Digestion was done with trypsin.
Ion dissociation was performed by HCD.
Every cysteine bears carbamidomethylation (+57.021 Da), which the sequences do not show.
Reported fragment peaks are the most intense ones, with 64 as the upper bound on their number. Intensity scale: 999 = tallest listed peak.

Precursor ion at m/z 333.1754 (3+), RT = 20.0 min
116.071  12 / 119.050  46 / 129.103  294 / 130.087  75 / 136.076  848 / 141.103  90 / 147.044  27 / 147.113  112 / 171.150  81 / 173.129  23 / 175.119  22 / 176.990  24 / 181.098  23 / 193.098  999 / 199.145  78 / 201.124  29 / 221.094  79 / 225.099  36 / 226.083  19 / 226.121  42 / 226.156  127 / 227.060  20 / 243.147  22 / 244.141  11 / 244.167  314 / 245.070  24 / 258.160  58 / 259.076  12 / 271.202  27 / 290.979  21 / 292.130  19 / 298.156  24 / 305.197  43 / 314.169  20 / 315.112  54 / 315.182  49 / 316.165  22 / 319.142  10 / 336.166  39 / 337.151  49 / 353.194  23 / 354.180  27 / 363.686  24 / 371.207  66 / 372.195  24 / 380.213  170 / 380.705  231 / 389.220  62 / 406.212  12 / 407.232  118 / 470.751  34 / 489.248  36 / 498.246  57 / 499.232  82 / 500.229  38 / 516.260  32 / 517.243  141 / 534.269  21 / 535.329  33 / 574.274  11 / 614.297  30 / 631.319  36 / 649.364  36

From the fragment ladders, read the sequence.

At charge 3+, a precursor m/z of 333.1754 gives a neutral mass of 996.504 Da.

y ions: C-terminus first, starting mass water plus a proton (19.018):
y1 147.113: +128.095 = K
y2 244.167: +97.054 = P
y3 407.232: +163.065 = Y
y4 535.329: +128.097 = K
y5 649.364: +114.035 = N
Delta (MH+ - last y): 348.15 = a gap (residues unknown)

The steps fix [gap 348.15]NKYPK, where a mass stands for residues that they leave open.

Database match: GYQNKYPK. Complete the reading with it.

GYQ accounts for the 348.15 gap (calc. 348.143).
The peptide's calculated mass is 996.503 Da.

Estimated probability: 0.99
Fragment ions: {"129.103": "y1-H2O", "130.087": "y1-NH3", "136.076": "imm. Y", "147.113": "y1", "193.098": "a2", "221.094": "b2", "226.156": "y2-H2O", "243.147": "int. NK", "244.167": "y2", "292.130": "int. YQ", "314.169": "y7^3", "371.207": "int. QNK", "380.705": "y6-NH3^2", "389.220": "y6^2", "406.212": "int. NKY", "407.232": "y3", "470.751": "y7^2", "534.269": "int. YQNK", "535.329": "y4", "574.274": "b5-NH3", "649.364": "y5"}